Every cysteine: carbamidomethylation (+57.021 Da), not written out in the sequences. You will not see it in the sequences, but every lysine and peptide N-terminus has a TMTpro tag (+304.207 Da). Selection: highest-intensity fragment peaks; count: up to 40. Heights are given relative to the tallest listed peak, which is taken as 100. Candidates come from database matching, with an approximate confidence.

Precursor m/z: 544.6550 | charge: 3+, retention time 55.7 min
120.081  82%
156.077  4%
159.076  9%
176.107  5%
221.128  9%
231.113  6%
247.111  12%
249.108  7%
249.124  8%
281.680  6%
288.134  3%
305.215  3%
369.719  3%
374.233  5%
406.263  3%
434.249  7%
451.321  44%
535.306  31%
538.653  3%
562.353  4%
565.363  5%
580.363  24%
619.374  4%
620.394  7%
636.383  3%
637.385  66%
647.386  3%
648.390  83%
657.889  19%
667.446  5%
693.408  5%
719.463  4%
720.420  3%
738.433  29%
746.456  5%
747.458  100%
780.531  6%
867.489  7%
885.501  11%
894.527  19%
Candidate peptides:
1) TEIVFTGEK: 99%
Modifications: only the fixed ones
Measured neutral mass: 1630.943 Da
Assignments: 120.08 is imm(F), 159.08 is TG internal, 221.13 is FT-CO internal, 231.11 is FT-H2O internal, 249.12 is FT internal, 281.68 is y2-H2O(2+), 305.22 is intact tag, 369.72 is y4(2+), 406.26 is b1, 434.25 is y5-H2O(2+), 451.32 is y1, 535.31 is b2, 538.65 is parent-H2O(3+), 562.35 is y2-H2O, 580.36 is y2, 619.37 is y3-H2O, 620.39 is a3, 637.39 is y3, 648.39 is b3, 719.46 is a4, 720.42 is y4-H2O, 738.43 is y4, 747.46 is b4, 867.49 is y5-H2O, 885.50 is y5, 894.53 is b5

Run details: The specimen is from Mus musculus. Proximity biotinylation with an Arl13b-TurboID knock-in mouse was used to map the proteome of primary cilia in brain and compare it with kidney cilia. Streptavidin-enriched biotinylated proteins from TurboID and control tissues were quantified by multiplexed TMTpro proteomics after high-pH fractionation. Recorded for this sample: extract: streptavidin-enriched biotinylated proteins; fraction: fraction 6. The protease here was trypsin. The spectra were recorded with HCD fragmentation.